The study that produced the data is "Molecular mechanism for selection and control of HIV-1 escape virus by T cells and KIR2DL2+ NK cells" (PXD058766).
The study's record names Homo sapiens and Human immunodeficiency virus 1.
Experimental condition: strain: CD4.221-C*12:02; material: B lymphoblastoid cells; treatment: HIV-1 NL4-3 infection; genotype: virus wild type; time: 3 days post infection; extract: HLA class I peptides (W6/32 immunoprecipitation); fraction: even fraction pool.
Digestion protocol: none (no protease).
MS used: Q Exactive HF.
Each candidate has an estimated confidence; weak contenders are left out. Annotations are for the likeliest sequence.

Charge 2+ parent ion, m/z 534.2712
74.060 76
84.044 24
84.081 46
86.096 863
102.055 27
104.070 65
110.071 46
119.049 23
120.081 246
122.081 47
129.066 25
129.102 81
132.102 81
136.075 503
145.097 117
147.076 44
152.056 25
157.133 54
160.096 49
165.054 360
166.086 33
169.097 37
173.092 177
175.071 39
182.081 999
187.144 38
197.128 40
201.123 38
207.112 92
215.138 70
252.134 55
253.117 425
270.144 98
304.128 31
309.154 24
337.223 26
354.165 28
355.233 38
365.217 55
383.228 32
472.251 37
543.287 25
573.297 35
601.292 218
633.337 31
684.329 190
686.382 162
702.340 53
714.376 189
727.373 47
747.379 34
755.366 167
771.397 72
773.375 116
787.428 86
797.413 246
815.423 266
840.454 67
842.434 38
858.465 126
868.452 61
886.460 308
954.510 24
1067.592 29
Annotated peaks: 74.060 [imm. T], 84.044 [imm. E-H2O], 86.096 [imm. L/I], 102.055 [imm. E], 136.075 [imm. Y], 145.097 [int(TA-CO)], 173.092 [int(TA)], 182.081 [y1], 187.144 [int(IT-CO)], 197.128 [int(IT-H2O)], 201.123 [b2], 215.138 [int(IT)], 253.117 [y2], 354.165 [y3], 472.251 [b4], 573.297 [a5], 601.292 [b5], 686.382 [a6], 714.376 [b6], 787.428 [a7], 797.413 [b7-H2O], 815.423 [b7], 858.465 [a8], 868.452 [b8-H2O], 886.460 [b8]
Assignment: ISRDEITAY [very strong]
Monoisotopic mass: 1066.5295 Da | Precursor error: -1.5 ppm | Matched intensity: 66% | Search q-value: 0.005 | Source protein: RAS guanyl-releasing protein 1 (RASGRP1, O95267) | Measured neutral mass: 1066.528 Da | Residues whose order the peaks leave open: I1-S2, R3-D4